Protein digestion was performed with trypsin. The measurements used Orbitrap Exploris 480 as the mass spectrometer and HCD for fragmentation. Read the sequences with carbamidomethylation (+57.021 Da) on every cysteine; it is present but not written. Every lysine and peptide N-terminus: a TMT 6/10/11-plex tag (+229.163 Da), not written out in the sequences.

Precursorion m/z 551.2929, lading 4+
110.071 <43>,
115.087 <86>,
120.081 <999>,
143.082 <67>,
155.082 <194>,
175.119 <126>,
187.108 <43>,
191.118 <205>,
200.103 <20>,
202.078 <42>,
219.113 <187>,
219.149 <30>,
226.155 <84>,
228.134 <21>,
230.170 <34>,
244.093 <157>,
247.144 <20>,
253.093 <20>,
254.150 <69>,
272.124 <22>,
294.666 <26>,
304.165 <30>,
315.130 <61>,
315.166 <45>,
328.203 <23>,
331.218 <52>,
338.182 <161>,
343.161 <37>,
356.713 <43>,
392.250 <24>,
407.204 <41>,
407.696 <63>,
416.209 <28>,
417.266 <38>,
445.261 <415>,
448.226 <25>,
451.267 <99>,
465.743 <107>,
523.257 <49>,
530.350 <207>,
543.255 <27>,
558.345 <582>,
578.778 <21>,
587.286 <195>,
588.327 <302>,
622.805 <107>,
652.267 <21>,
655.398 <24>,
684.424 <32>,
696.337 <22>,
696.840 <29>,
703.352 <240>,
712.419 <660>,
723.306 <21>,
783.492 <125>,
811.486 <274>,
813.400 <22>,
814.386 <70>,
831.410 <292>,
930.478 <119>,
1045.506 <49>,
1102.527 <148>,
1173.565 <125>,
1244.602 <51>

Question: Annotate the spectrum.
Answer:
mz,ion
110.07,immonium H
115.09,AA-CO internal
120.08,immonium F
143.08,AA internal
155.08,PG internal
175.12,y1
191.12,FA-CO internal
200.10,AAG internal
219.11,FA internal
219.15,VF-CO internal
228.13,NL internal
230.17,intact tag
244.09,QD internal
247.14,VF internal
253.09,DH internal
254.15,PGV internal
272.12,GDV internal
294.67,y4++
304.17,GVF internal
315.13,AAGD internal
331.22,b1
338.18,y2
343.16,DVQ internal
407.20,y6-H2O++
407.70,y6-NH3++
416.21,y6++
417.27,a2
445.26,b2
451.27,y3
465.74,y7++
523.26,y8++
530.35,a3
543.26,y9-NH3++
558.35,b3
578.78,y10-NH3++
587.29,y10++
588.33,y4
622.81,y11++
655.40,b4
684.42,a5
696.34,y12++
696.84,y12++ isotope
703.35,y5
712.42,b5
783.49,a6
811.49,b6
813.40,y6-H2O
814.39,y6-NH3
831.41,y6
930.48,y7
1045.51,y8
1102.53,y9
1173.57,y10
1244.60,y11

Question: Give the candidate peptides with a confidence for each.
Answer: TNLPGVFAAGDVQDHIYR
P(correct): 99%